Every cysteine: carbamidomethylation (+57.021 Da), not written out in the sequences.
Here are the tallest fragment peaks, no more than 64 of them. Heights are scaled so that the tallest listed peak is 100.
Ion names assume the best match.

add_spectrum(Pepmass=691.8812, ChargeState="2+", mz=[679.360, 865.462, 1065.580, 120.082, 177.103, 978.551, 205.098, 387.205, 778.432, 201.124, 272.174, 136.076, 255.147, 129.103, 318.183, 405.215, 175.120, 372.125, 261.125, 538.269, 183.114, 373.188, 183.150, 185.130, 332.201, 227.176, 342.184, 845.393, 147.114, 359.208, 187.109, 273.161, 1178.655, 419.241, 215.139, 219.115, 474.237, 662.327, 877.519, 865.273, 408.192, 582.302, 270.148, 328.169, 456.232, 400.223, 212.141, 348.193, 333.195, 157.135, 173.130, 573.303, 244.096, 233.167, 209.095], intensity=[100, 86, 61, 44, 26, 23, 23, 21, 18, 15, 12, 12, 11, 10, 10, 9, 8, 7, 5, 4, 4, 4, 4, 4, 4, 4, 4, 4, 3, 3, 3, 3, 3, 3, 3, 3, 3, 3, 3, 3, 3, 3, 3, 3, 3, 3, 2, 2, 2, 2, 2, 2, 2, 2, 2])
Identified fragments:
679.36,y5
865.46,y7
1065.58,y9
120.08,imm F
177.10,a2
978.55,y8
205.10,b2
387.21,b4-H2O
778.43,y6
201.12,IS internal
272.17,y2
136.08,imm Y
255.15,y2-NH3
318.18,b3
405.22,b4
175.12,y1
261.13,PY internal
183.11,IS-H2O internal
187.11,SV internal
1178.66,y10
419.24,y3
662.33,y5-NH3
408.19,PYF internal
582.30,y4
348.19,FIS internal
173.13,IS-CO internal
Candidate peptides:
  GFISLSVPYFPR, probability 99%
Molecular formula: C68H99N15O16 | Bond coverage: 10 of 11 | Measured neutral mass: 1381.748 Da

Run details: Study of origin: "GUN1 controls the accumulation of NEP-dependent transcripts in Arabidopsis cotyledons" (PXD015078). Source organism: Arabidopsis thaliana. Protein cleavage by trypsin. Instrument of acquisition: Q Exactive.